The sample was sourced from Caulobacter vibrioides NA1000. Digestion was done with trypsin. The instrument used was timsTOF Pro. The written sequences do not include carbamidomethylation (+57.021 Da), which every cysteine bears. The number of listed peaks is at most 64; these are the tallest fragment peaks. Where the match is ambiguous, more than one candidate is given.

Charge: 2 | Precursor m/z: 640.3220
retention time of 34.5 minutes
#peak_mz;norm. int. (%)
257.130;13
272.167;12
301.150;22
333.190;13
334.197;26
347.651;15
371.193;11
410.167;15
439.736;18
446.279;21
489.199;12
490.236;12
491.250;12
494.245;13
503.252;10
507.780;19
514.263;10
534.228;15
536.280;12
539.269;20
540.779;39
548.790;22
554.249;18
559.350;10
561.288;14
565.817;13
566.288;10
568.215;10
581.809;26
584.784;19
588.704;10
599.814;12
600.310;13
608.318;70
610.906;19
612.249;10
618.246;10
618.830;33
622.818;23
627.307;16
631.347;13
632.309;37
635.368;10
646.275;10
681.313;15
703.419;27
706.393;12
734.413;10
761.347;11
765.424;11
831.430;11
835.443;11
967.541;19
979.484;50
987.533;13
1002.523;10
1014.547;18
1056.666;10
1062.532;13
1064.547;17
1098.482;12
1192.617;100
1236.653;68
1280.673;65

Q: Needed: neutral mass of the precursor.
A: The calculation (m/z − 1.00728) × 2 returns 1278.629 Da.

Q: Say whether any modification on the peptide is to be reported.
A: Yes, modified as follows: oxidation on M4.

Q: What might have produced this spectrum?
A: SNVM(ox)ESGLLWK
Confidence in the match: secure

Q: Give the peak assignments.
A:
301.150: b3
333.190: y2
446.279: y3
559.350: y4
608.318: p-CH4SO^2+
703.419: y6
979.484: y8
1192.617: y10

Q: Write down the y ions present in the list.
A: y2, y3, y4, y6, y8 and y10.

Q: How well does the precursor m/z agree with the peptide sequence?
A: +1.3 ppm, based on a calculated m/z of 640.3212.